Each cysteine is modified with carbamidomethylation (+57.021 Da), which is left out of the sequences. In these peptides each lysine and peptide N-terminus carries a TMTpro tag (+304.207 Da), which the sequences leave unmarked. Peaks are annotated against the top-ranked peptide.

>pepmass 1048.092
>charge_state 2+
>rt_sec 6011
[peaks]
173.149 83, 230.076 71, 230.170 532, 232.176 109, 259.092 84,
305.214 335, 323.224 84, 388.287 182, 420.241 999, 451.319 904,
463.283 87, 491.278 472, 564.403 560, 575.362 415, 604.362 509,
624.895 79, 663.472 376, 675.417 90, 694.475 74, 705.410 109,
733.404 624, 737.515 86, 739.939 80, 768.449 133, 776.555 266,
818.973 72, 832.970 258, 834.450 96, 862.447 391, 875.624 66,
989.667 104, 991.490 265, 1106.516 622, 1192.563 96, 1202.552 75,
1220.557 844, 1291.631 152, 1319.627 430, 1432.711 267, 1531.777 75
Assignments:
ion	m/z
internal-DN	230.08
internal-EE	259.09
cleaved tag	305.21
b1	420.24
y1	451.32
a2	463.28
b2	491.28
y2	564.40
b3	604.36
y3	663.47
a4	705.41
b4	733.40
y4	776.56
a5	834.45
b5	862.45
y5	875.62
y6	989.67
b6	991.49
b7	1106.52
a8	1192.56
b8-H2O	1202.55
b8	1220.56
a9	1291.63
b9	1319.63
b10	1432.71
b11	1531.78
Possible sequences:
1. DALEEEDNVLVLK [99%]
Modified residues: only the fixed ones; Cleavages seen: 12 of 12; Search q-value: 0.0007; From protein: Protein disulfide-isomerase (P4hb, P09103); Protein's organism: Mus musculus; Specificity: one end was not made by the enzyme

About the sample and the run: Species sampled: Mus musculus. Recorded for this sample: material: chondrocytes; extract: total protein (unenriched); fraction: 04. Protease for the digest: trypsin. The experiment used Orbitrap Fusion Lumos as its mass spectrometer.